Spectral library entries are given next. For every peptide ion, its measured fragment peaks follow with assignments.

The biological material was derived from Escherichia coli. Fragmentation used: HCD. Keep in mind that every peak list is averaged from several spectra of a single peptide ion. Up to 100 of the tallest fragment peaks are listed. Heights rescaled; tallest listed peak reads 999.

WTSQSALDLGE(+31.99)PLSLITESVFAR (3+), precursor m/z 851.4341
175.120 332 y(1)
183.150 701
187.071 198
187.143 127
197.128 114
201.069 90
204.135 113
211.145 423
213.087 98
219.150 265
222.926 101
227.176 112
246.091 370
246.118 94
246.156 215 y(2)
247.146 222
268.166 180
268.345 93
269.316 92
280.166 407 int. PLS-18
282.181 427
298.139 89
298.176 253 int. PLS
300.157 122 int. ALD
304.252 216
316.824 90
343.147 97
370.210 92
381.250 216
393.230 160 y(3)
411.260 165 int. PLSL
445.201 159
445.273 130
472.276 404
492.292 142 y(4)
502.260 95
510.239 191
527.272 147
528.258 102
579.324 334 y(5)
649.369 300
666.885 121 y(12)^2
667.384 122 y(12)^2 isotope
691.383 210
691.505 129
693.281 156
708.363 378 y(6)
714.419 102
729.438 168
750.410 253
758.401 148
762.412 125
806.368 160
809.416 999 y(7)
857.484 150
863.495 375
921.391 180
922.505 810 y(8)
928.511 419
951.443 123
976.570 320
977.556 198
992.509 156
1016.477 143
1027.575 176
1035.577 217 y(9)
1077.636 665
1078.621 220
1122.604 540 y(10)
1124.601 118 y(21)-17^2
1139.599 250
1142.604 444
1176.685 367
1220.543 236 b(11)
1235.681 117 y(11)
1247.741 522
1248.722 217
1268.669 158
1328.732 150
1332.763 501 y(12)
1333.749 390 y(12) isotope
1457.808 201
Assignment confidence: 99%

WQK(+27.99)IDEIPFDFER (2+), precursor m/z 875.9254
129.066 43
129.103 999
130.066 66
130.087 74
132.081 39
136.076 342
143.118 63
147.113 184
155.081 42
157.134 47
159.092 512 W immonium
170.060 303
171.113 59
173.092 91
175.119 328 y(1)
181.097 62
183.150 80
185.128 68
185.165 52
186.088 59
187.087 64
187.145 66
197.129 60
199.108 46
201.088 42
201.123 74
204.114 177
211.144 77
213.161 41
214.119 39
215.119 38
215.140 83
216.098 47
226.119 38
226.155 150
227.103 75
228.135 69
229.119 56
232.141 62
242.152 106
242.187 231
243.134 73
244.093 83
244.166 898
245.077 42
261.159 39
268.129 56
268.166 128
270.181 44
284.125 37
285.156 81
287.150 39 a(2)
292.130 129
298.118 270 b(2)-17
315.144 269 b(2)
316.113 41
332.171 84
340.190 51 int. EIP
357.176 56
359.193 46
412.182 52
451.230 270 y(3)
454.209 71 b(3)-17
471.236 364 b(3)
483.220 43
514.251 64 int. K(+27.99)IDE
532.285 87
554.257 53
566.258 54 y(4)
584.318 46 b(4)
631.349 72
653.321 41
732.371 39
760.391 67
773.885 80 y(12)-18^2
781.386 51
783.369 41
793.362 65 y(6)-17
803.413 53
810.379 839 y(6)
858.428 56
896.477 46
923.470 165 y(7)
924.461 85 y(7) isotope
967.512 41
980.479 61
983.964 56
1001.517 47
1002.504 150
1036.478 41
1052.507 166 y(8)
1094.518 61
1106.040 85
1138.516 54
1167.538 342 y(9)
1190.594 67
1194.601 46
1280.615 217 y(10)
1322.650 40
1436.712 284 y(11)
Assignment confidence: 99%